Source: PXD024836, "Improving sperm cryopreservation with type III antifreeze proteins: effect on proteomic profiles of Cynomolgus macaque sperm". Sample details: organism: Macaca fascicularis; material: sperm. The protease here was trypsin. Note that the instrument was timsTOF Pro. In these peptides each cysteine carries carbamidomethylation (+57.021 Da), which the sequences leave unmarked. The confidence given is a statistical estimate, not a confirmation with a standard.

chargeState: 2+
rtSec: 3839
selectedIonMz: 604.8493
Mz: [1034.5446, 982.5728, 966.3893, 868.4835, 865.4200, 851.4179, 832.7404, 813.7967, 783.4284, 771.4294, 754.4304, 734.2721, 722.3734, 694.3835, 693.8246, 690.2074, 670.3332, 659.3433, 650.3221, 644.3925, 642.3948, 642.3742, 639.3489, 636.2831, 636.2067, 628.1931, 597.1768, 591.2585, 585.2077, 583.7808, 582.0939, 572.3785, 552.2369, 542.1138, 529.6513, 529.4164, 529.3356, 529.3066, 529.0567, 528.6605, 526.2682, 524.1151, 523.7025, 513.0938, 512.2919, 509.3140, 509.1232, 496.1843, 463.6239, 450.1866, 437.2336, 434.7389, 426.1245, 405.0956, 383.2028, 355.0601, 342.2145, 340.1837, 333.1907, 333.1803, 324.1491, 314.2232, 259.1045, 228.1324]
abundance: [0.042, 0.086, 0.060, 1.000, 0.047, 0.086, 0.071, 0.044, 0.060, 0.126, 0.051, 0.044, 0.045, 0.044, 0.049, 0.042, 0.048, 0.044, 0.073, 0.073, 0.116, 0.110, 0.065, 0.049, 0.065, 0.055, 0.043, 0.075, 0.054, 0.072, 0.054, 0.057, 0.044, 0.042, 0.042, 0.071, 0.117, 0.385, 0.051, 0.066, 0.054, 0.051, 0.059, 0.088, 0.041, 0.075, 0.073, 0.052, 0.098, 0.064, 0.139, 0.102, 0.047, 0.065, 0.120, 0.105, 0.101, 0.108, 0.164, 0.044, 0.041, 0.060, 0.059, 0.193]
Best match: LNIPELPVWK - very high, 99%
Mods: none; Elemental formula: C59H93N13O14; Precursor error: -10.3 ppm; Intensity explained: 43%; Bond coverage: 6 of 9; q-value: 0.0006; Order taken from the database: L1-N2, P7-V8, W9-K10
Fragment assignments: 228.13 b2; 333.19 y2; 340.18 internal IPE; 383.20 internal PVW; 434.74 y7 2+; 437.23 internal PELP; 512.29 y4-NH3; 529.31 y4; 642.39 y5; 771.43 y6; 868.48 y7